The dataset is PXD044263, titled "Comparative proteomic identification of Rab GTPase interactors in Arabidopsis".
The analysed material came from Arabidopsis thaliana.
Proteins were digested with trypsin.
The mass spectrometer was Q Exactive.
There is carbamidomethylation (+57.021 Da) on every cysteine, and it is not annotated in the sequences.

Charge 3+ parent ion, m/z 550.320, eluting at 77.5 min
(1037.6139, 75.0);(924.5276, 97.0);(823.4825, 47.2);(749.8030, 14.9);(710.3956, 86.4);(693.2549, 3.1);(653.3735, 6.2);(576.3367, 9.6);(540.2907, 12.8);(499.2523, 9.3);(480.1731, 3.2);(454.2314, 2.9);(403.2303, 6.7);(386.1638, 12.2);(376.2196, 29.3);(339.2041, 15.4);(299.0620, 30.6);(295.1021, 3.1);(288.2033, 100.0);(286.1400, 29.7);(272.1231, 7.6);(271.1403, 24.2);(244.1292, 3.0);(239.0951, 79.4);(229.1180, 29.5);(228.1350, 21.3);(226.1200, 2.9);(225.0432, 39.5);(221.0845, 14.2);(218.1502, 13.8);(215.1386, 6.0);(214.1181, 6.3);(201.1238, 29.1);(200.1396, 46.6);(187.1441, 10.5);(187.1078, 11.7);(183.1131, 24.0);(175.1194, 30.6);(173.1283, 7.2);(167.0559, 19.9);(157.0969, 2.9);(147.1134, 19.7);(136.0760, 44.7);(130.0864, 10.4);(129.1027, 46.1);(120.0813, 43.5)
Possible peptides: {"IDGVNILTIGLHDLR": "firm"}
Modifications: none
Calculated mass: 1647.9308 Da
Cleavages seen: 12 of 14
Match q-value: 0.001
Measured neutral mass: 1647.938 Da
Assignments:
y1 175.1194
y2 288.2033
y3 403.2303
y4 540.2907
y5 653.3735
y6 710.3956
y7 823.4825
y8 924.5276
y9 1037.6139
b2 229.1180
b3 286.1400
b5 499.2523
a2 201.1238
int GV-CO 129.1027
int GV 157.0969
int LT-CO 187.1441
int NI-CO 200.1396
int VN 214.1181
int LT 215.1386
int NI 228.1350
int GVN 271.1403
int DGV 272.1231